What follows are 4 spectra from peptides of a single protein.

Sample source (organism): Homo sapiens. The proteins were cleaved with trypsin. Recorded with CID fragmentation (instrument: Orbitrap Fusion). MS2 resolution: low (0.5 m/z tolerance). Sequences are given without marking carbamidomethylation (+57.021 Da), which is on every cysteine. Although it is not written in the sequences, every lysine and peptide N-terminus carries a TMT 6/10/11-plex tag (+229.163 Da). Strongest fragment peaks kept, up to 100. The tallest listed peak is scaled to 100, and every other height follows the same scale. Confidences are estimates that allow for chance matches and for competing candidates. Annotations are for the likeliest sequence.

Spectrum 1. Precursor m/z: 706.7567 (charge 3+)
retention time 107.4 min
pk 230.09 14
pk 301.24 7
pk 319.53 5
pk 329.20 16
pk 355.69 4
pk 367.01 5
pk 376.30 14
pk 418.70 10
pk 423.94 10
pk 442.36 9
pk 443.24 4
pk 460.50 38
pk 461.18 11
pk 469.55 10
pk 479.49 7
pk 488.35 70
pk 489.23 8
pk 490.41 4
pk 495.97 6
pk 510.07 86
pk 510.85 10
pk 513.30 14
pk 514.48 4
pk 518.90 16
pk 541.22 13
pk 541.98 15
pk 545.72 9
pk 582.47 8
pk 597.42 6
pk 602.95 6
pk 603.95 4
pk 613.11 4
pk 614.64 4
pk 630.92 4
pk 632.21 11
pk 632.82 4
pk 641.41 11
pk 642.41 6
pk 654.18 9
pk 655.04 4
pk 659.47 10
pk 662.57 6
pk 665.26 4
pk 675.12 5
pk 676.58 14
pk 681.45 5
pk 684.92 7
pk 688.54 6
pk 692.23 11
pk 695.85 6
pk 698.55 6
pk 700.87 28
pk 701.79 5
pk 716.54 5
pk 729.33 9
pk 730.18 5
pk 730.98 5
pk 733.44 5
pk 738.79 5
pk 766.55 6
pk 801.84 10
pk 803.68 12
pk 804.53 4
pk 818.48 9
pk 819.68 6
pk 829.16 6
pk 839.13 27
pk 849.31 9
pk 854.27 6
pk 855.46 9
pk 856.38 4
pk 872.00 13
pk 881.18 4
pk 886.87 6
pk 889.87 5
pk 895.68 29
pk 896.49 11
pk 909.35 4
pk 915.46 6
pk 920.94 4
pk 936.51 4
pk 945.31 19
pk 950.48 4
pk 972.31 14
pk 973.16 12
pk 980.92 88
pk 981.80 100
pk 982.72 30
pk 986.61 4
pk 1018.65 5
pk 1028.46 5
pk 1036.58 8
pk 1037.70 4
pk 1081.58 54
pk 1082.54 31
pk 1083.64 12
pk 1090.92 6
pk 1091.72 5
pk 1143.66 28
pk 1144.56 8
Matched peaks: 376.30 -> y1+; 733.44 -> y2+; 423.94 -> y3++; 488.35 -> y4++; 659.47 -> y7++; 803.68 -> y9++; 839.13 -> y10++; 895.68 -> y11++; 329.20 -> b1+; 442.36 -> b2+; 513.30 -> b3+; 641.41 -> b4+; 915.46 -> b6+; 1028.46 -> b7+; 1143.66 -> b8+; 872.00 -> b11++; 716.54 -> y2-NH3+; 301.24 -> a1+; 700.87 -> parent-H2O+++; 514.48 -> b3+ iso1; 642.41 -> b4+ iso1; 1144.56 -> b8+ iso1
Ranking:
* VLAQCNIDELKK (near certain)

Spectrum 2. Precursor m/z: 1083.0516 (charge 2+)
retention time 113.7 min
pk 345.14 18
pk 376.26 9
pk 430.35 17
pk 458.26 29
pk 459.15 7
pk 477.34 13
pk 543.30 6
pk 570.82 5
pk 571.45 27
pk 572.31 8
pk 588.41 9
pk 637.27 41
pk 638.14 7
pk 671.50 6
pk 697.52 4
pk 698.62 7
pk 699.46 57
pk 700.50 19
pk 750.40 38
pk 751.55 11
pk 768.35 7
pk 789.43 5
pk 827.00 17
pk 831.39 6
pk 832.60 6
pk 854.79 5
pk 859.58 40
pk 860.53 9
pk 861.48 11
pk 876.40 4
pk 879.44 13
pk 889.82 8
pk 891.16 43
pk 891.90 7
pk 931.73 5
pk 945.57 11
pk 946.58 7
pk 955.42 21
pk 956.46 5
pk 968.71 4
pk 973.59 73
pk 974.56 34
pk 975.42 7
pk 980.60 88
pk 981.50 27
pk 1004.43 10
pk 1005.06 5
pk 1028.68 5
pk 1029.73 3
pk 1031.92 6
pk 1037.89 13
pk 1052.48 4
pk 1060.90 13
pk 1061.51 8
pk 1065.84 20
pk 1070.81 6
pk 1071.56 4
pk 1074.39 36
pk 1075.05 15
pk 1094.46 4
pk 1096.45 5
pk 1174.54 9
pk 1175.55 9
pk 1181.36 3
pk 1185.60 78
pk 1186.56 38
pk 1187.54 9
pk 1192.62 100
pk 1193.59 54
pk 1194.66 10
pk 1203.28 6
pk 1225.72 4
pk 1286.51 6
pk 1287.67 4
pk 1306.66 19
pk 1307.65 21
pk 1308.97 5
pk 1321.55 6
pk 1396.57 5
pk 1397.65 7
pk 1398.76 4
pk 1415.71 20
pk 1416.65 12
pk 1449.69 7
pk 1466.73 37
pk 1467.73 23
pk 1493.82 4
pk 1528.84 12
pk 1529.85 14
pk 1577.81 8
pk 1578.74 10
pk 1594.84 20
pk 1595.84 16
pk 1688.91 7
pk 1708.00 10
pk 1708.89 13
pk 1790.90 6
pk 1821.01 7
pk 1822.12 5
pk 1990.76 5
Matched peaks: 376.26 -> y1+; 477.34 -> y2+; 637.27 -> y3+; 750.40 -> y4+; 879.44 -> y5+; 980.60 -> y6+; 1192.62 -> y8+; 1306.66 -> y9+; 1466.73 -> y10+; 1594.84 -> y11+; 1708.00 -> y12+; 1821.01 -> y13+; 345.14 -> b1+; 458.26 -> b2+; 571.45 -> b3+; 699.46 -> b4+; 859.58 -> b5+; 973.59 -> b6+; 1185.60 -> b8+; 1286.51 -> b9+; 1415.71 -> b10+; 1528.84 -> b11+; 1688.91 -> b12+; 861.48 -> y5-H2O+; 1174.54 -> y8-H2O+; 1175.55 -> y8-NH3+; 1449.69 -> y10-NH3+; 1577.81 -> y11-NH3+; 955.42 -> b6-H2O+; 1052.48 -> b7-H2O+; 1397.65 -> b10-H2O+; 430.35 -> a2+; 543.30 -> a3+; 671.50 -> a4+; 945.57 -> a6+; 1074.39 -> parent-H2O++; 459.15 -> b2+ iso1; 572.31 -> b3+ iso1; 638.14 -> y3+ iso1; 700.50 -> b4+ iso1; 751.55 -> y4+ iso1; 860.53 -> b5+ iso1; 974.56 -> b6+ iso1; 981.50 -> y6+ iso1; 1186.56 -> b8+ iso1; 1193.59 -> y8+ iso1; 1287.67 -> b9+ iso1; 1416.65 -> b10+ iso1; 1467.73 -> y10+ iso1; 1529.85 -> b11+ iso1; 1595.84 -> y11+ iso1; 1822.12 -> y13+ iso1
Ranking:
* DILQCNPDTEICTK (near certain)

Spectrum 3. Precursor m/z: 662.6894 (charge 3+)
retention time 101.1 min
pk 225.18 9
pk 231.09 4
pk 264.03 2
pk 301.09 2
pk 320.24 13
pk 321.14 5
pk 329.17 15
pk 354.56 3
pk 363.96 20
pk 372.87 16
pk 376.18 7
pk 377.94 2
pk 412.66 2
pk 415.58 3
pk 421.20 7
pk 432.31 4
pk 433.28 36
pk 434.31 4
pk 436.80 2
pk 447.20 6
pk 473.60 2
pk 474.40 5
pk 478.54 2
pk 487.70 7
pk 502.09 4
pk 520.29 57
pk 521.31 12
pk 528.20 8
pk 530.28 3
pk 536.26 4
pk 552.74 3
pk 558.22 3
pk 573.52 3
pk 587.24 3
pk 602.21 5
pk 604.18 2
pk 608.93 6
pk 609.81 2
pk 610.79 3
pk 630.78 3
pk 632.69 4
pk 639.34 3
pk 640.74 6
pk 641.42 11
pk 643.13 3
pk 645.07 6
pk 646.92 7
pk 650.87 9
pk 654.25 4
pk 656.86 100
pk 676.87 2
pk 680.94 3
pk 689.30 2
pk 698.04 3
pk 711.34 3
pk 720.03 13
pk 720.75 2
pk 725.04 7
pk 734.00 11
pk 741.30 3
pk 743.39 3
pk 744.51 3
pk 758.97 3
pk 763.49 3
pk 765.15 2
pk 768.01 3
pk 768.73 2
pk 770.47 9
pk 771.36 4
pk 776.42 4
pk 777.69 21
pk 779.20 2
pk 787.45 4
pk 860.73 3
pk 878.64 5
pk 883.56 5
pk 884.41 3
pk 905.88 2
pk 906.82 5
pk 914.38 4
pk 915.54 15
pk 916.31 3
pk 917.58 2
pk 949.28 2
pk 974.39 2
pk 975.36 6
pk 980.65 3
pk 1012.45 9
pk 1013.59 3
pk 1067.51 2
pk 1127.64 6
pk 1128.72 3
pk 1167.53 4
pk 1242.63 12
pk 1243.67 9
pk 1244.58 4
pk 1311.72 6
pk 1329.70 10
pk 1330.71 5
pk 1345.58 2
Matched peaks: 376.18 -> y1+; 433.28 -> y2+; 520.29 -> y3+; 329.17 -> y4++; 372.87 -> y5++; 974.39 -> y7+; 487.70 -> y7++; 608.93 -> y9++; 1345.58 -> y10+; 641.42 -> b4+; 770.47 -> b5+; 883.56 -> b6+; 1012.45 -> b7+; 1127.64 -> b8+; 1242.63 -> b9+; 1329.70 -> b10+; 734.00 -> b11++; 639.34 -> y4-H2O+; 777.69 -> b12++ or y12-H2O++; 656.86 -> parent-H2O+++; 434.31 -> y2+ iso1; 521.31 -> y3+ iso1; 771.36 -> b5+ iso1; 884.41 -> b6+ iso1; 1013.59 -> b7+ iso1; 1128.72 -> b8+ iso1; 1243.67 -> b9+ iso1; 1330.71 -> b10+ iso1
Ranking:
* ANLIELEDDSHSGK (near certain)

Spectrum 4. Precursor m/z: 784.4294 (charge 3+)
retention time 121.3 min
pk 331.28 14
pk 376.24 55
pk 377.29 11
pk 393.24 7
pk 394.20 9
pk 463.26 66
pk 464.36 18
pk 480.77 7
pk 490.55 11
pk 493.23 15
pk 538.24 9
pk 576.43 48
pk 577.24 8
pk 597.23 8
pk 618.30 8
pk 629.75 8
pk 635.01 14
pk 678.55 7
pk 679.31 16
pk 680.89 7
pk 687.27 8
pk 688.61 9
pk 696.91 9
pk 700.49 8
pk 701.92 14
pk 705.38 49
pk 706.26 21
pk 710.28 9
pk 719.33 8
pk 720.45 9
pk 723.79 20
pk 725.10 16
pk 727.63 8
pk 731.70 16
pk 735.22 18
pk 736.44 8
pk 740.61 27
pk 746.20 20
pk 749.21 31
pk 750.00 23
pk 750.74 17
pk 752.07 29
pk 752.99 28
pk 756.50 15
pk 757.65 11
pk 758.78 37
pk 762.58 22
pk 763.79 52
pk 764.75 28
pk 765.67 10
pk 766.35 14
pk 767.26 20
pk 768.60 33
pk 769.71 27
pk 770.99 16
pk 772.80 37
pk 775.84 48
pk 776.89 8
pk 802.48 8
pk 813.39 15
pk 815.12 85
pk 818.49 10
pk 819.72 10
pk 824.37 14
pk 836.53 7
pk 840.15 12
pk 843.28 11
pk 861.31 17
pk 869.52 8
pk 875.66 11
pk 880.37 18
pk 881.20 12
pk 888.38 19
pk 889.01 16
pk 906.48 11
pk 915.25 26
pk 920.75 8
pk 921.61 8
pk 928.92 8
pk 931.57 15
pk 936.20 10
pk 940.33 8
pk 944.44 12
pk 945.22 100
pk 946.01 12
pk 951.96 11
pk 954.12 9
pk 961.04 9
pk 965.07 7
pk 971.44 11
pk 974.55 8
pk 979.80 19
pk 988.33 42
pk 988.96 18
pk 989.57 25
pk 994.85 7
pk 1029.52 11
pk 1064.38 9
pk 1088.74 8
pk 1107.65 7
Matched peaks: 376.24 -> y1+; 463.26 -> y2+; 576.43 -> y3+; 705.38 -> y4+; 818.49 -> y5+; 1107.65 -> y8+; 618.30 -> y9++; 719.33 -> y11++; 775.84 -> y12++; 331.28 -> b1+; 802.48 -> b6+; 1029.52 -> b8+; 723.79 -> b12++; 888.38 -> b15++; 945.22 -> b16++; 988.33 -> b17++; 974.55 -> y7-H2O+; 815.12 -> b14-H2O++; 377.29 -> y1+ iso1; 464.36 -> y2+ iso1; 577.24 -> y3+ iso1; 706.26 -> y4+ iso1
Ranking:
* TPSLSSLNSQDSSIEISK (near certain)

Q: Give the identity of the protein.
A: Kinase D-interacting substrate of 220 kDa (KIDINS220, Q9ULH0).